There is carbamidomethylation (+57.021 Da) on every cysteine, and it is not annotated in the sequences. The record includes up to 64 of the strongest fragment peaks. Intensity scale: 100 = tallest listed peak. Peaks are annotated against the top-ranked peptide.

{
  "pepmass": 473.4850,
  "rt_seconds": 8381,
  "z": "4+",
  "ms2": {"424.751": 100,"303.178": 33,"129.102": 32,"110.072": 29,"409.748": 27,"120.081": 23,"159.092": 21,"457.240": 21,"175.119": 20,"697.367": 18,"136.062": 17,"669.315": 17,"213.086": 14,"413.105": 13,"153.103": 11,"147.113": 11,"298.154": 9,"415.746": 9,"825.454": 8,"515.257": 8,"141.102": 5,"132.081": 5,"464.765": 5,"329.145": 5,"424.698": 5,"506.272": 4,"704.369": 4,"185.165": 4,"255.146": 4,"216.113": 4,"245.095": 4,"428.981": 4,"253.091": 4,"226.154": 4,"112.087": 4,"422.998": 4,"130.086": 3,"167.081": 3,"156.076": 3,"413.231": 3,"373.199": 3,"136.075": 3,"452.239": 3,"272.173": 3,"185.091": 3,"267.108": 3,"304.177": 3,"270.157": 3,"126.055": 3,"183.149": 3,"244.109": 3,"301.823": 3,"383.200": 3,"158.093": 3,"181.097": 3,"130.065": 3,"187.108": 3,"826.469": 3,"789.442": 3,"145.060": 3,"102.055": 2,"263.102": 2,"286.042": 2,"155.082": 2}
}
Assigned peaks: [(112.087, "Imm-R-NH3"), (158.093, "y1-NH3"), (159.092, "Imm-W"), (175.119, "y1"), (226.154, "b2"), (303.178, "y2"), (329.145, "int PSGS"), (413.231, "y7-H3PO4²⁺"), (457.240, "b5"), (506.272, "y8-H3PO4²⁺"), (515.257, "y4"), (669.315, "b7"), (697.367, "y6-H3PO4"), (825.454, "y7-H3PO4")]
Interpretation: KPSGSPDLWKLS[+79.9663]PDQR
Posterior probability: 99%
Calculated monoisotopic mass: 1889.9037 Da; Matched intensity: 29%; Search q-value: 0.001; Neutral mass: 1889.911 Da

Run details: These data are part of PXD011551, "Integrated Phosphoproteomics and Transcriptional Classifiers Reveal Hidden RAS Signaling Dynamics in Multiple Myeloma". Material from Homo sapiens was analysed. Recorded for this sample: health: multiple myeloma; strain: AMO-1; extract: phosphopeptide enrichment (Fe3+-IMAC). The enzyme used for digestion was trypsin. Spectra from Q Exactive Plus, fragmentation method HCD.